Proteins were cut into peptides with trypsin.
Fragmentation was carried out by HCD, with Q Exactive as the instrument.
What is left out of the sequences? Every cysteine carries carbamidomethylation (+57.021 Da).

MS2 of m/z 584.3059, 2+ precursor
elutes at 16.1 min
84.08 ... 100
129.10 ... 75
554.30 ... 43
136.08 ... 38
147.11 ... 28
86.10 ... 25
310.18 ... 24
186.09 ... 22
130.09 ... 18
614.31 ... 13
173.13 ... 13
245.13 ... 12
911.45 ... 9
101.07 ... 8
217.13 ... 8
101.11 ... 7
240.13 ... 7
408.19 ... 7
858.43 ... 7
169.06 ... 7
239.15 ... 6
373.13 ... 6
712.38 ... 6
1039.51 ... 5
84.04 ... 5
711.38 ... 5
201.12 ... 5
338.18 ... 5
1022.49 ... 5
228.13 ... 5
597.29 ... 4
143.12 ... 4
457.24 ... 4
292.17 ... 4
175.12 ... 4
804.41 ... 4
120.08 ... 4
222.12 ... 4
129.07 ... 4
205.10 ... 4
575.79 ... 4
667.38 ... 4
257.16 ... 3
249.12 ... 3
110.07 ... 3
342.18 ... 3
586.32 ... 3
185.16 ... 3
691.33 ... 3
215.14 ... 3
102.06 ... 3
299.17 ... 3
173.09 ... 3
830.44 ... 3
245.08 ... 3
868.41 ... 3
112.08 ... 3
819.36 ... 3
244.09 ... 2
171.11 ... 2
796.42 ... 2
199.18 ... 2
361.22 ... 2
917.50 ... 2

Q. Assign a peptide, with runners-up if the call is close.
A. {"KQDEIPFYK": "99%"}

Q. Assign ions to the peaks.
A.
y1 147.11
y2 310.18
y3 457.24
y4 554.30
y5 667.38
y6 796.42
y7 911.45
y8 1039.51
b2 257.16
b5 614.31
b7 858.43
y1-H2O 129.10
y1-NH3 130.09
y2-H2O 292.17
y8-NH3 1022.49
b2-H2O 239.15
b2-NH3 240.13
b5-NH3 597.29
a1 101.11
a5 586.32
a7 830.44
precursor-NH3^2+ 575.79
internal PF-CO 217.13
internal QD 244.09
internal DE 245.08
internal PF 245.13
internal QDE 373.13
internal PFY 408.19
imm E-H2O 84.04
imm K-NH3 84.08
imm L/I 86.10
imm Q 101.07
imm E 102.06
imm F 120.08
imm Y 136.08

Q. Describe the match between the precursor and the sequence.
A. Theory gives m/z 584.3059; the error is then +0.1 ppm.

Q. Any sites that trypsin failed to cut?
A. Count: 1. Location: after K1.